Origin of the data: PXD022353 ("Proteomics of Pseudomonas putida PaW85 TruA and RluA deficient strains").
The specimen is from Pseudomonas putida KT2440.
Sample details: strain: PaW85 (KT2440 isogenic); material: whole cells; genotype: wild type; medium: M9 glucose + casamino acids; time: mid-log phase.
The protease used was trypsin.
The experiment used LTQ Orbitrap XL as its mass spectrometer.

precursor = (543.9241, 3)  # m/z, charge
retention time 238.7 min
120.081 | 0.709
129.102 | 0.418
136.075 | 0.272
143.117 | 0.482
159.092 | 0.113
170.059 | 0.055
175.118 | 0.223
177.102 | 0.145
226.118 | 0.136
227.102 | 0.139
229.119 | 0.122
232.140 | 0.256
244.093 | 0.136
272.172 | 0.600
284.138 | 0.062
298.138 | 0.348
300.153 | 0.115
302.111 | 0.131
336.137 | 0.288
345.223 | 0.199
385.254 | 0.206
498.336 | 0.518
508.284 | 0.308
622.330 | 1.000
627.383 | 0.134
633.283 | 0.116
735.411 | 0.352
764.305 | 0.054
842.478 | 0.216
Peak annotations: y1 +R = 175.118 | y2 +G = 232.140 | y3 +L = 345.223 | y4 +Y = 508.284 | y5 +N = 622.330 | y6 +L = 735.411 | b3 +MGF = 336.137 | b7 = 764.305 | PE internal = 227.102 | PEA internal = 298.138 | immonium F = 120.081 | immonium Y = 136.075
Sequences that fit:
1. MGFMPEAMLNYLGR (99%)
Theoretical neutral mass: 1628.7513 Da; Share of listed intensity explained: 53%; Organism: Pseudomonas putida; Residues whose order the peaks leave open: M1-F3, M4-A7